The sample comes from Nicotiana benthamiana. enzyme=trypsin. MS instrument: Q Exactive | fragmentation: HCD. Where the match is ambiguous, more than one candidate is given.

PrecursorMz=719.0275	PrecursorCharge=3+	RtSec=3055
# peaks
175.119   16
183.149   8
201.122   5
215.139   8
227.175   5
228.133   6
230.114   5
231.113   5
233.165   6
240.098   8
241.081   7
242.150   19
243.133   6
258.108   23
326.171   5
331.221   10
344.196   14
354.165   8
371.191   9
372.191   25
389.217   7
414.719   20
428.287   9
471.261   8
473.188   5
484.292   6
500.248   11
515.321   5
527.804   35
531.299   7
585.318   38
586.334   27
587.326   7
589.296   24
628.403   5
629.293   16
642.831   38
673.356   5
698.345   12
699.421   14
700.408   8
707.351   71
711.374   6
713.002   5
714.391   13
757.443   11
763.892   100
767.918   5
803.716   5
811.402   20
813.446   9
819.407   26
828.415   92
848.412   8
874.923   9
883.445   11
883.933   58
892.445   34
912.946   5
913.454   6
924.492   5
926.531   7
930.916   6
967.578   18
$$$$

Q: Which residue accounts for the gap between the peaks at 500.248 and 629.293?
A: The separation is 129.045, consistent with glutamate (E) at residue mass 129.043.

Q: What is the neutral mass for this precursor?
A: 2154.061 Da, the result of (m/z minus 1.00728) times 3.

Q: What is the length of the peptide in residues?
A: Peptide length = 18 residues.

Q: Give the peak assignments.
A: y(1) 175.119, int EL-CO 215.139, int IL 227.175, int QE-CO 230.114, a(2) 231.113, int QE-H2O 240.098, int IQ 242.150, int EL 243.133, int QE 258.108, y(2) 331.221, a(3) 344.196, int IQE 371.191, b(3) 372.191, int FIQ 389.217, y(7)²⁺ 414.719, y(8)²⁺ 471.261, int LEDD 473.188, b(4) 500.248, y(9)²⁺ 527.804, y(4) 531.299, y(10)²⁺ 585.318, b(5) 629.293, y(11)²⁺ 642.831, y(12)-H2O²⁺ 698.345, y(12)²⁺ 707.351, y(13)²⁺ 763.892, y(7)-NH3 811.402, y(14)-H2O²⁺ 819.407, y(14)²⁺ 828.415, y(15)-H2O²⁺ 883.445, y(15)-NH3²⁺ 883.933, y(15)²⁺ 892.445, y(8)-NH3 924.492

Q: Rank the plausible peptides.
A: [Gln->pyro-Glu]-QFIQELEDDILPAEAERR (near certain, 99%)

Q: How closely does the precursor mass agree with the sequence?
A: Error in ppm: +0.6 (calculated m/z 719.0270).